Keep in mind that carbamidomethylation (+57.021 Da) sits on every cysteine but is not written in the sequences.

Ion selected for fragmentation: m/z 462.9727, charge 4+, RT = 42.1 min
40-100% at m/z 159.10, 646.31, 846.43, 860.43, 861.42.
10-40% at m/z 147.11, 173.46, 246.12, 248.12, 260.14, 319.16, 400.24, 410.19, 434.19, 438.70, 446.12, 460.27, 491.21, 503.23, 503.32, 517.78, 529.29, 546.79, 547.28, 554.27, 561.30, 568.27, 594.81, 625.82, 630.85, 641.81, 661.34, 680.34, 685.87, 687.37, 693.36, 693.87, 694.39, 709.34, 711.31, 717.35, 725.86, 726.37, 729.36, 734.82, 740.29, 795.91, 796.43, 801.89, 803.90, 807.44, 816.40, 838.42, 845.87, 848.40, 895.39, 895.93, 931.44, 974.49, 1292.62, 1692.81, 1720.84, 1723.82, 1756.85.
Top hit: TEADGRVVEGNHM(ox)VYR, high, 99%
Modifications: oxidation on M13 | Precursor mass error: +1.8 ppm | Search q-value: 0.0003 | Protein match: Cytohesin-2 (Cyth2, P63034) | Protein's organism: Mus musculus | Order not shown by the fragments: T1-E2, R6-V8, N11-H12, M13-Y15
Matched peaks: [(159.10, "z1"), (248.12, "c2"), (319.16, "c3"), (410.19, "z6^2"), (434.19, "c4"), (438.70, "z7^2"), (491.21, "c5"), (503.23, "z8^2"), (568.27, "z4"), (641.81, "c12^2"), (646.31, "c6-1"), (680.34, "z11^2"), (801.89, "z14^2"), (974.49, "c9")]

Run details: Biological source: Mus musculus. Sample conditions: run type: fraction series; strain: C57BL/6; material: cerebellum; extract: synaptosome fraction; treatment: DSSO cross-linking; fraction: SCX fraction 19. Digested with trypsin. Run on LTQ Orbitrap Elite, fragmented with ETD.